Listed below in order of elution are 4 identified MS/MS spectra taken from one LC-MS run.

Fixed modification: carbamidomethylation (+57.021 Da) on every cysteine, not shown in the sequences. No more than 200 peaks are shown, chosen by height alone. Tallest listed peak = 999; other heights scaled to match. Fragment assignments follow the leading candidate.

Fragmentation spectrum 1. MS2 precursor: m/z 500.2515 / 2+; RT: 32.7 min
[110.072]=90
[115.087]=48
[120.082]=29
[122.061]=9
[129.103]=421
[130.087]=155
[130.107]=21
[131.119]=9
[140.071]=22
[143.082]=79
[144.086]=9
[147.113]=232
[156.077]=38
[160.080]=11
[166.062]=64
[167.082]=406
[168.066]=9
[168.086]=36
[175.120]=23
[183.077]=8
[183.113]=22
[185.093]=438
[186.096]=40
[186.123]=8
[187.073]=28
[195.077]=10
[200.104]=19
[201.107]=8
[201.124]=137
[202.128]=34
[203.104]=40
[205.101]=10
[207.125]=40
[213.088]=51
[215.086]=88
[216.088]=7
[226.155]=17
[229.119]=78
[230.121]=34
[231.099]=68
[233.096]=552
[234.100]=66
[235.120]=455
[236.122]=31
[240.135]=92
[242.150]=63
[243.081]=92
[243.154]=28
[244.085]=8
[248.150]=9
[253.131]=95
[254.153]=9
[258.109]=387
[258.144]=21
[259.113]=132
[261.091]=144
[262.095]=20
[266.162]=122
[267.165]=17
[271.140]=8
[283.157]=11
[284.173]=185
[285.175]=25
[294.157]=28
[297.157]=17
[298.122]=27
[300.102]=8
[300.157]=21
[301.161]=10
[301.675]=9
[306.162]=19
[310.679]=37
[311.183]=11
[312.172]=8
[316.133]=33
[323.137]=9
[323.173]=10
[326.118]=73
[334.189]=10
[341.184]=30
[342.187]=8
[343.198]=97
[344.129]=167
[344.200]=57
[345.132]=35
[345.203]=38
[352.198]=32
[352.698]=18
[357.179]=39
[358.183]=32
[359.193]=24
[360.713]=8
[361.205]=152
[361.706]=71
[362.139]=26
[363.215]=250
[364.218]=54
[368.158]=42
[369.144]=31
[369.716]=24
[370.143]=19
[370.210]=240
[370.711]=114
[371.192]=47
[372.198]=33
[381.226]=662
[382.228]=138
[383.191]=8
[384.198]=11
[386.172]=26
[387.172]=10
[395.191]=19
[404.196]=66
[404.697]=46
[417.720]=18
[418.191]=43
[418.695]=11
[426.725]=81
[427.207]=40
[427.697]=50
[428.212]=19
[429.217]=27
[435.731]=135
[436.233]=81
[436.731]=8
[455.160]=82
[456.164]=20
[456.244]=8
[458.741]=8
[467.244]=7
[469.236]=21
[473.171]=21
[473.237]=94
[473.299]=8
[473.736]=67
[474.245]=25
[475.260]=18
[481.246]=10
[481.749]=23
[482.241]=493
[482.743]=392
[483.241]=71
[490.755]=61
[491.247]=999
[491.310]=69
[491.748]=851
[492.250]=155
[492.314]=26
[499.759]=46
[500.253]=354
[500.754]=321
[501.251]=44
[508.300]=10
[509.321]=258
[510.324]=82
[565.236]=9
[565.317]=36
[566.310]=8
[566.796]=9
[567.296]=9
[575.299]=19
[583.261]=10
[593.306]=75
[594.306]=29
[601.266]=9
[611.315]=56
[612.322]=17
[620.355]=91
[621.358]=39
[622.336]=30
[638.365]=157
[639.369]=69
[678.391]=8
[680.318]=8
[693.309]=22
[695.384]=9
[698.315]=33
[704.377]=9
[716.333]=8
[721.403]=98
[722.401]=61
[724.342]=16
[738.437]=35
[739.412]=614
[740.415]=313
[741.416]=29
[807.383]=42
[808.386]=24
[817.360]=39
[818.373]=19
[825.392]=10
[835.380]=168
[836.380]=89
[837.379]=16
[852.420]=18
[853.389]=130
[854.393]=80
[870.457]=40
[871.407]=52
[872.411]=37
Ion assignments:
- y1+ +K, 147.113
- y2+ +H, 284.173
- y3+ +P, 381.226
- y4+ +K, 509.321
- y5+ +Q(deam), 638.365
- y6+ +T, 739.412
- y6++, 370.210
- y7+ +M, 870.457
- y7++, 435.731
- b2+ +EM, 261.091
- b3+ +T, 362.139
- b6+ +Q(deam)KP, 716.333
- b7+ +H, 853.389
- y1-H2O+, 129.103
- y1-NH3+, 130.087
- y2-H2O+, 266.162
- y3-H2O+, 363.215
- y4-H2O+, 491.310
- y6-H2O+, 721.403
- y6-H2O++, 361.205
- y7-H2O++, 426.725
- b2-H2O+, 243.081
- b3-H2O+, 344.129
- b4-H2O+, 473.171
- b5-H2O+, 601.266
- b6-H2O+, 698.315
- b7-H2O+, 835.380
- b7-H2O++, 418.191
- a2+, 233.096
- a7+, 825.392
- p-H2O++, 491.247
- p++, 500.253
- int. TQ(deam)-CO, 203.104
- int. PH-CO, 207.125
- int. TQ(deam)-H2O, 213.088
- int. KP, 226.155
- int. TQ(deam), 231.099
- int. PH, 235.120
- int. Q(deam)K, 258.144
- int. TQ(deam)K-H2O, 341.184
- int. TQ(deam)K, 359.193
- int. TQ(deam)KP, 456.244
- immonium H, 110.072
- y1-H2O+ isotope, 130.107
- a2+ isotope, 234.100
- int. PH isotope, 236.122
- b2-H2O+ isotope, 244.085
- b2+ isotope, 262.095
- y2-H2O+ isotope, 267.165
- y2+ isotope, 285.175
- int. TQ(deam)K-H2O isotope, 342.187
- b3-H2O+ isotope, 345.132
- y6-H2O++ isotope, 361.706
- y3-H2O+ isotope, 364.218
- y6++ isotope, 370.711
- y3+ isotope, 382.228
- b7-H2O++ isotope, 418.695
- y7++ isotope, 436.233
- p-H2O++ isotope, 491.748
- p-H2O++ 2nd isotope, 492.250
- y4-H2O+ isotope, 492.314
- p++ isotope, 500.754
- p++ 2nd isotope, 501.251
- y4+ isotope, 510.324
- y5+ isotope, 639.369
- y6-H2O+ isotope, 722.401
- y6+ isotope, 740.415
- y6+ 2nd isotope, 741.416
- b7-H2O+ isotope, 836.380
- b7-H2O+ 2nd isotope, 837.379
- b7+ isotope, 854.393
Proposed sequence: EMTQ(deam)KPHK
Reliability: high

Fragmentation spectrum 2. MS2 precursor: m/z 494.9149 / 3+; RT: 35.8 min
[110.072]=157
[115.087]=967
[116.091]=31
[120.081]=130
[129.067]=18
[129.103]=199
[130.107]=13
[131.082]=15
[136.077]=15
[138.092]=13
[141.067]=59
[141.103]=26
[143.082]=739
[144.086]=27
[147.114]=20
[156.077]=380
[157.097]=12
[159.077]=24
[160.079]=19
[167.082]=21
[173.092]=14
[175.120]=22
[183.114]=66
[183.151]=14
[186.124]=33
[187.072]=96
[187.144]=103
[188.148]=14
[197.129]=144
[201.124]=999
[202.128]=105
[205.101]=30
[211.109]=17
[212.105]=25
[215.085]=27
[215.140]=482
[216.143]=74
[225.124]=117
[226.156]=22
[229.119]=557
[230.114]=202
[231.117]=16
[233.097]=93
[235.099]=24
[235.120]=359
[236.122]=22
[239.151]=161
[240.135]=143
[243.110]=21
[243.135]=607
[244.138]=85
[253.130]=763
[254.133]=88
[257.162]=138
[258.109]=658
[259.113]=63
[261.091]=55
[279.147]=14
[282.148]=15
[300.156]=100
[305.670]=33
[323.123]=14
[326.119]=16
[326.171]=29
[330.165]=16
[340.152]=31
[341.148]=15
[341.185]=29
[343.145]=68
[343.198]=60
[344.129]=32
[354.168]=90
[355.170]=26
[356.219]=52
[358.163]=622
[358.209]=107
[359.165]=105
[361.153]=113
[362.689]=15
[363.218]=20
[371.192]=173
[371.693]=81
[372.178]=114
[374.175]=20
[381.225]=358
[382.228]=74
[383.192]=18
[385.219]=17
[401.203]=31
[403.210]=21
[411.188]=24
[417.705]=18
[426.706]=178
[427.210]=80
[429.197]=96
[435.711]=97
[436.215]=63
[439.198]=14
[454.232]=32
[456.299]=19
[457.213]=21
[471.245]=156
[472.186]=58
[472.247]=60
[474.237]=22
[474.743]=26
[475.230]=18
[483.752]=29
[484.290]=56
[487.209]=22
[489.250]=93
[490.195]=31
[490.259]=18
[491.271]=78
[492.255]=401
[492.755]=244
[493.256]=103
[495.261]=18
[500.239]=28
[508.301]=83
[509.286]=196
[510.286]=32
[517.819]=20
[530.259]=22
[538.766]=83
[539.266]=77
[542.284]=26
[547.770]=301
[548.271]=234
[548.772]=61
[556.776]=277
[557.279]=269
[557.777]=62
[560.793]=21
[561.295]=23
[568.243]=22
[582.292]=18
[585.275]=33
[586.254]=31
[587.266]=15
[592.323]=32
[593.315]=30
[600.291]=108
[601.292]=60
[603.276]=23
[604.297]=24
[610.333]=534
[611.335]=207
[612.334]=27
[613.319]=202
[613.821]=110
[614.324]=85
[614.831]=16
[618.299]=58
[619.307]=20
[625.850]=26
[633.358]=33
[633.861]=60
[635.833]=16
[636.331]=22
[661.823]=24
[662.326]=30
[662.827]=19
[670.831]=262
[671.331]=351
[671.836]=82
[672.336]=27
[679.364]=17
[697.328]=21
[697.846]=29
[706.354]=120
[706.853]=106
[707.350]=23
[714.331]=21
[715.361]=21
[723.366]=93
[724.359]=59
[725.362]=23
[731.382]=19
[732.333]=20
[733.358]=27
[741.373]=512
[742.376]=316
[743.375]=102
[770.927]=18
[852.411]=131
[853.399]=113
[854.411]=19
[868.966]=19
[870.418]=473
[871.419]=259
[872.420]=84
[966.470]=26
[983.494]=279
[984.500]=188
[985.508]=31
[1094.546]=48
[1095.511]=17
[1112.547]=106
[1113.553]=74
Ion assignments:
- y1+ +H, 156.077
- y2+ +P, 253.130
- y3+ +K, 381.225
- y4+ +Q, 509.286
- y5+ +T, 610.333
- y5++, 305.670
- y6+ +M, 741.373
- y7+ +E, 870.418
- y7++, 435.711
- y8+ +L, 983.494
- y8++, 492.255
- y9+ +Q(deam), 1112.547
- y9++, 556.776
- y11++ +DL, 670.831
- y12++ +A, 706.354
- b2+ +AA, 143.082
- b3+ +D, 258.109
- b4+ +L, 371.192
- b5+ +Q(deam), 500.239
- b6+ +L, 613.319
- y2-H2O+, 235.120
- y3-H2O+, 363.218
- y4-H2O+, 491.271
- y5-H2O+, 592.323
- y6-H2O+, 723.366
- y7-H2O+, 852.411
- y7-NH3+, 853.399
- y7-H2O++, 426.706
- y8-NH3+, 966.470
- y9-NH3+, 1095.511
- y9-H2O++, 547.770
- y11-H2O++, 661.823
- y11-NH3++, 662.326
- b7-H2O+, 724.359
- a2+, 115.087
- a3+, 230.114
- a4+, 343.198
- int. AD-CO, 159.077
- int. AD, 187.072
- int. DL-CO, 201.124
- int. MT-CO, 205.101
- int. MT-H2O, 215.085
- int. LQ(deam)-CO, 215.140
- int. KP, 226.156
- int. DL, 229.119
- int. MT, 233.097
- int. LQ(deam), 243.135
- int. QK, 257.162
- int. EM, 261.091
- int. ADL, 300.156
- int. MTQ-H2O, 343.145
- int. Q(deam)LE-H2O, 354.168
- int. LQ(deam)L, 356.219
- int. DLQ(deam), 358.163
- int. TQK, 358.209
- int. MTQ, 361.153
- int. Q(deam)LE, 372.178
- int. LEM, 374.175
- int. ADLQ(deam), 429.197
- int. DLQ(deam)L, 471.245
- int. MTQK, 489.250
- int. EMTQ, 490.195
- immonium H, 110.072
- a2+ isotope, 116.091
- b2+ isotope, 144.086
- int. DL-CO isotope, 202.128
- int. LQ(deam)-CO isotope, 216.143
- a3+ isotope, 231.117
- y2-H2O+ isotope, 236.122
- int. LQ(deam) isotope, 244.138
- y2+ isotope, 254.133
- b3+ isotope, 259.113
- int. Q(deam)LE-H2O isotope, 355.170
- int. DLQ(deam) isotope, 359.165
- y3+ isotope, 382.228
- y7-H2O++ isotope, 427.210
- y7++ isotope, 436.215
- int. DLQ(deam)L isotope, 472.247
- y8++ isotope, 492.755
- y8++ 2nd isotope, 493.256
- y4+ isotope, 510.286
- y9-H2O++ isotope, 548.271
- y9-H2O++ 2nd isotope, 548.772
- y9++ isotope, 557.279
- y9++ 2nd isotope, 557.777
- y5+ isotope, 611.335
- y5+ 2nd isotope, 612.334
- b6+ isotope, 614.324
- y11-NH3++ isotope, 662.827
- y11++ isotope, 671.331
- y11++ 2nd isotope, 671.836
- y11++ 3rd isotope, 672.336
- y12++ isotope, 706.853
- y12++ 2nd isotope, 707.350
- b7-H2O+ isotope, 725.362
- y6+ isotope, 742.376
- y6+ 2nd isotope, 743.375
- y7+ isotope, 871.419
- y7+ 2nd isotope, 872.420
- y8+ isotope, 984.500
- y8+ 2nd isotope, 985.508
- y9+ isotope, 1113.553
Proposed sequence: AADLQ(deam)LEMTQKPH
Reliability: high

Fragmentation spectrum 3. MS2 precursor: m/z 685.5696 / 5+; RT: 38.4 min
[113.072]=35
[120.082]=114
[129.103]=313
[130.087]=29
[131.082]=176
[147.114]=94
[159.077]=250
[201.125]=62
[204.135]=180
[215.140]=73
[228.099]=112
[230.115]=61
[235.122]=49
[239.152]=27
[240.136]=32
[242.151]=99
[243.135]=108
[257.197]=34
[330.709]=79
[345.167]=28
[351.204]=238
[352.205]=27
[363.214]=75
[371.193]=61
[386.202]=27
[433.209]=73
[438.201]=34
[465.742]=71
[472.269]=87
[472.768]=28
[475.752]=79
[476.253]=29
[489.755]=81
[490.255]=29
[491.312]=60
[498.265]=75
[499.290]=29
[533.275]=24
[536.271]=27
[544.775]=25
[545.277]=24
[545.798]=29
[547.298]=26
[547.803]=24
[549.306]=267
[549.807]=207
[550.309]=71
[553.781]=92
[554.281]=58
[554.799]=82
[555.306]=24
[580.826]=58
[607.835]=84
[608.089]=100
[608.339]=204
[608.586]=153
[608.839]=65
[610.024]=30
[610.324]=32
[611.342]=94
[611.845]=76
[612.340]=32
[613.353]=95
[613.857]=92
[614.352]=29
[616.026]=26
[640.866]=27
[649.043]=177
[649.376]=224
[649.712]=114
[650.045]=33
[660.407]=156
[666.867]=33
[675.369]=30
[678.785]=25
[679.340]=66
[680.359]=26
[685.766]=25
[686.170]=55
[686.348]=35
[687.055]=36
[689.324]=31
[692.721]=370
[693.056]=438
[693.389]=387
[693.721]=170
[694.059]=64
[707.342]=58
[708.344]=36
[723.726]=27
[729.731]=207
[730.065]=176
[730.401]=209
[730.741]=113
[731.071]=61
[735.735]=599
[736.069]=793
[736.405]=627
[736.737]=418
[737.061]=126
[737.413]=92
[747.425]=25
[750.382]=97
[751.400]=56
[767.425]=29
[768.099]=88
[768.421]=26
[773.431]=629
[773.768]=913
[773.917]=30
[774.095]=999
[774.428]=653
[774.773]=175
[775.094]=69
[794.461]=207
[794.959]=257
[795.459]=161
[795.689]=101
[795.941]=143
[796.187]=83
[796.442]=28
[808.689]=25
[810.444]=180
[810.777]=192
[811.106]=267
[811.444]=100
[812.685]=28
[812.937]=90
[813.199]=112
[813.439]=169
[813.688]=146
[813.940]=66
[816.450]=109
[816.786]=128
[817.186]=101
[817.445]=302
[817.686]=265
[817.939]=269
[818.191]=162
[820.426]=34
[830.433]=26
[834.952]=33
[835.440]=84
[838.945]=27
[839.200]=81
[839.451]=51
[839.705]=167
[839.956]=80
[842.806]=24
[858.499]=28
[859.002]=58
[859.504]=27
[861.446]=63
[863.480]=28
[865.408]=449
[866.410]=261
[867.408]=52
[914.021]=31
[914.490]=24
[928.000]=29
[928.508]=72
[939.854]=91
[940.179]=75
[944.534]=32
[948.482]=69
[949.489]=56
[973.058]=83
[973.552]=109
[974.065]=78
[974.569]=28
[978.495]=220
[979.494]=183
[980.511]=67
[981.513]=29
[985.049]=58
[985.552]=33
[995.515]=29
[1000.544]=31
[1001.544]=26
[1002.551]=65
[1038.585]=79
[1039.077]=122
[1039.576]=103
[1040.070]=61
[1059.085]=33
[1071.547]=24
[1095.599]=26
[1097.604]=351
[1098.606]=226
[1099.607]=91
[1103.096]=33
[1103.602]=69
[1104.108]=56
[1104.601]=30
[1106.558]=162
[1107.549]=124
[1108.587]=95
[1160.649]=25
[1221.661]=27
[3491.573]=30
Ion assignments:
- y1+ +K, 147.114
- y2+ +G, 204.135
- y3+ +F, 351.204
- y6+ +PLV, 660.407
- y6++, 330.709
- y9++ +PGE, 472.269
- y10+ +G, 1000.544
- y11+ +P, 1097.604
- y11++, 549.306
- y12++ +K, 613.353
- y15++ +PHK, 794.461
- y16++ +K, 858.499
- y18++ +TQ, 973.058
- y18+++, 649.043
- y19++ +M, 1038.585
- y19+++, 692.721
- y20++ +E, 1103.096
- y20+++, 735.735
- y21+++ +L, 773.431
- b2+ +AS, 159.077
- b7+, 679.340
- b8+ +A, 750.382
- b9+ +D, 865.408
- b9++, 433.209
- b10+ +L, 978.495
- b10++, 489.755
- b11+ +Q, 1106.558
- b11++, 553.781
- b12++ +L, 610.324
- y1-H2O+, 129.103
- y1-NH3+, 130.087
- y17-NH3++, 914.021
- b3-H2O+, 228.099
- b11-H2O++, 544.775
- a2+, 131.082
- int. LE-CO, 215.140
- int. TQ, 230.115
- int. PH, 235.122
- int. LQ, 242.151
- int. LE, 243.135
- int. KK, 257.197
- int. KPH, 363.214
- int. QLE, 371.193
- int. KAAD, 386.202
- int. PGPGE, 438.201
- int. KPHK, 491.312
- immonium F, 120.082
- y3+ isotope, 352.205
- y9++ isotope, 472.768
- b10++ isotope, 490.255
- b11-H2O++ isotope, 545.277
- y11++ isotope, 549.807
- y11++ 2nd isotope, 550.309
- b11++ isotope, 554.281
- y12++ isotope, 613.857
- y18+++ isotope, 649.376
- y18+++ 2nd isotope, 649.712
- y18+++ 3rd isotope, 650.045
- y19+++ isotope, 693.056
- y19+++ 2nd isotope, 693.389
- y19+++ 3rd isotope, 693.721
- y20+++ isotope, 736.069
- y20+++ 2nd isotope, 736.405
- y20+++ 3rd isotope, 736.737
- y21+++ isotope, 773.768
- y21+++ 2nd isotope, 774.095
- y21+++ 3rd isotope, 774.428
- y15++ isotope, 794.959
- y15++ 2nd isotope, 795.459
- b9+ isotope, 866.410
- b9+ 2nd isotope, 867.408
- y18++ isotope, 973.552
- b10+ isotope, 979.494
- y10+ isotope, 1001.544
- y11+ isotope, 1098.606
- y11+ 2nd isotope, 1099.607
- y20++ isotope, 1103.602
- y20++ 2nd isotope, 1104.108
- y20++ 3rd isotope, 1104.601
Proposed sequence: ASSSFKAADLQLEMTQKPHKKPGPGEPLVFGK
Reliability: high

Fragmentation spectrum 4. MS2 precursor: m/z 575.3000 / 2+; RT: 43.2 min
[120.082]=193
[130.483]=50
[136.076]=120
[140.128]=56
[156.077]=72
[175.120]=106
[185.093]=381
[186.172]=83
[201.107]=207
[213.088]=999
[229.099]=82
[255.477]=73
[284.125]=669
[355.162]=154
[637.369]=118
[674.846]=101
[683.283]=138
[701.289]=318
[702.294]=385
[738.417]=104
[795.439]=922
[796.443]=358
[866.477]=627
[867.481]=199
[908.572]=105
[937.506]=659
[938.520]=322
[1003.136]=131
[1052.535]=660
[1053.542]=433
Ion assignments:
- y1+ +R, 175.120
- y5+, 637.369
- y6+ +T, 738.417
- y7+ +G, 795.439
- y8+ +A, 866.477
- y9+ +A, 937.506
- y10+ +D, 1052.535
- b2+ +PD, 213.088
- b3+ +A, 284.125
- b4+ +A, 355.162
- a2+, 185.093
- immonium Y, 136.076
- y7+ isotope, 796.443
- y8+ isotope, 867.481
- y10+ isotope, 1053.542
Proposed sequence: PDAAGTSLYVR
Reliability: high

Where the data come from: The sample under study is from Homo sapiens. Ions fragmented via HCD.